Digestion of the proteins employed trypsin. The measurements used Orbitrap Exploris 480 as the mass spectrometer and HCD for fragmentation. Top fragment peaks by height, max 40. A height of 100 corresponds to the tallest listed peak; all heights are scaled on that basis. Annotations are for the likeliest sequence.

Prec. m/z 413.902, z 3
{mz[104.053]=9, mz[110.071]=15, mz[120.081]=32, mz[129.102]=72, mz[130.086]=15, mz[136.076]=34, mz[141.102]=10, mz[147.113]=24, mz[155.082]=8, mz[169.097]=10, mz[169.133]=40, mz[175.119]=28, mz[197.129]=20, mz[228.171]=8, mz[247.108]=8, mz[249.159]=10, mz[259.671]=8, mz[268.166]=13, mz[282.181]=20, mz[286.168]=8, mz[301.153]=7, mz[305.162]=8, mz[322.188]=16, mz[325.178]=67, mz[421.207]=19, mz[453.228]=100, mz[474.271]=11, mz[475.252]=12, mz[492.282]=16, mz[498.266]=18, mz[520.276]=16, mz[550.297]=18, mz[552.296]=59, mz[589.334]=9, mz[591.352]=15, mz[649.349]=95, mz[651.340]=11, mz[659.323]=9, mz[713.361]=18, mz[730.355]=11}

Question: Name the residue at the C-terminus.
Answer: Arginine, symbol R.

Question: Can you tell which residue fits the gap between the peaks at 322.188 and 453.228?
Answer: The match is methionine (M): gap 131.040, residue mass 131.040.

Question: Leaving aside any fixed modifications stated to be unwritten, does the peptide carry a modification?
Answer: Modifications to report: none.

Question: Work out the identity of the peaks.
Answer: y1 +R (175.119); y2 +F (322.188); y3 +M (453.228); y4 +V (552.296); y5 +P (649.349); y5^2+ (325.178); b2 +VK (228.171); b4 +YT (492.282); b5 +V (591.352); y2-17 (305.162); b4-18 (474.271); b4-17 (475.252); internal VP-28 (169.133); internal VP (197.129); imm M (104.053); imm F (120.081); imm Y (136.076)

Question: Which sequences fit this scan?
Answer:
* VKYTVPVMFR (prob. 98%)

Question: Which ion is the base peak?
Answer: m/z 453.228 represents y3, namely the last 3 residues (MFR), charge 1+.

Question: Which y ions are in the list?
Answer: y1, y2, y3, y4 and y5.